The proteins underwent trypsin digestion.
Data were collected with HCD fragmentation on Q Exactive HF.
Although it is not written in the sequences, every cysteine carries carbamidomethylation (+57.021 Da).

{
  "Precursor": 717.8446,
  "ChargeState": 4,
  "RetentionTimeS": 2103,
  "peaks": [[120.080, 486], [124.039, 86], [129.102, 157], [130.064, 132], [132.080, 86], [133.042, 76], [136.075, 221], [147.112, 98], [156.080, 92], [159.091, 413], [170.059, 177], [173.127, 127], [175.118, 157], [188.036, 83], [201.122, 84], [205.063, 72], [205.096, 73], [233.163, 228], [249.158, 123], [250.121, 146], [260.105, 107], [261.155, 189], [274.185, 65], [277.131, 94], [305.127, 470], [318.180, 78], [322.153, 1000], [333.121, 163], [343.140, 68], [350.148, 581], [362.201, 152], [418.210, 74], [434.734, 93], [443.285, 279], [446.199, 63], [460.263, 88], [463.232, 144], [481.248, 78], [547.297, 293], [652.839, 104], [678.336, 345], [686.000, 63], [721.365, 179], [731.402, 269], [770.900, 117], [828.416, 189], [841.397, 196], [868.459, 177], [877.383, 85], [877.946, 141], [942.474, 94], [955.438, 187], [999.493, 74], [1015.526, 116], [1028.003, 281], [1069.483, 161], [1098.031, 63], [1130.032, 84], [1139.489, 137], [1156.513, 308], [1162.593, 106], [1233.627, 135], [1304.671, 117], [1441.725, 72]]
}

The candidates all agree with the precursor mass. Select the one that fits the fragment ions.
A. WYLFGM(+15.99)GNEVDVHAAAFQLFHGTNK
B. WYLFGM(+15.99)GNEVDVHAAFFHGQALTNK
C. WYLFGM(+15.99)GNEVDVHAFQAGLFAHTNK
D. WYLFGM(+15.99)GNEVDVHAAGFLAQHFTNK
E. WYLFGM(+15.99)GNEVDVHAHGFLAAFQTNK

The peptide is WYLFGM(+15.99)GNEVDVHAAFFHGQALTNK (B).

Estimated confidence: very strong
Labelled peaks: [(322.153, "a2"), (350.148, "b2"), (120.080, "immonium F"), (159.091, "immonium W"), (1028.003, "y19 2+"), (731.402, "y7"), (136.075, "immonium Y"), (828.416, "y15 2+"), (261.155, "y2"), (721.365, "y13 2+"), (868.459, "y8"), (1069.483, "b18 2+"), (129.102, "y1-H2O"), (362.201, "y3"), (463.232, "b3"), (877.946, "y16 2+"), (1233.627, "y11"), (770.900, "y14 2+"), (1304.671, "y12"), (1015.526, "y9"), (1162.593, "y10"), (652.839, "y12 2+"), (147.112, "y1"), (942.474, "y17 2+"), (434.734, "y8 2+"), (1130.032, "y21 2+"), (318.180, "int. LFG"), (481.248, "y13 3+"), (999.493, "y18 2+"), (205.096, "int. FG"), (1441.725, "y13"), (205.063, "int. GM(+15.99)"), (1098.031, "y21-CH4SO 2+")]